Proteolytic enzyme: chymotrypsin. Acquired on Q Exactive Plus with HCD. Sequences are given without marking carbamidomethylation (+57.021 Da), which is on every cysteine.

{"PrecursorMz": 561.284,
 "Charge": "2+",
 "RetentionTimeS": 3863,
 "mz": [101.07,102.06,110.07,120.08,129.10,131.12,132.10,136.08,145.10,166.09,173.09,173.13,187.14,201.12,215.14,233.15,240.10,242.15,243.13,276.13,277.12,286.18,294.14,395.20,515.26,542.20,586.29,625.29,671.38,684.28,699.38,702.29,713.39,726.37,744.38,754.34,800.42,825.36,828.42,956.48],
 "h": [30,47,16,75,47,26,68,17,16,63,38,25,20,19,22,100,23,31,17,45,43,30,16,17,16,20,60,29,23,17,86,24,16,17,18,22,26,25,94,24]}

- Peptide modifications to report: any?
  None to report.

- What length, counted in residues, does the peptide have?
  Its length is 10 residues.

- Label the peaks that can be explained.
  * 166.09 = y1
* 294.14 = y2
* 515.26 = b5
* 586.29 = b6
* 699.38 = b7
* 828.42 = b8
* 956.48 = b9
* 276.13 = y2-18
* 277.12 = y2-17
* 671.38 = a7
* 800.42 = a8
* 101.07 = imm(Q)
* 102.06 = imm(E)
* 120.08 = imm(F)

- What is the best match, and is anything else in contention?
  DTRAAALEQF
Conf.: 0.99
Runners-up: none

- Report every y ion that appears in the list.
  y1 and y2.

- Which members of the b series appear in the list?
  b5, b6, b7, b8 and b9.

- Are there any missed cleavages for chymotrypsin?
  Yes, 1: after L7.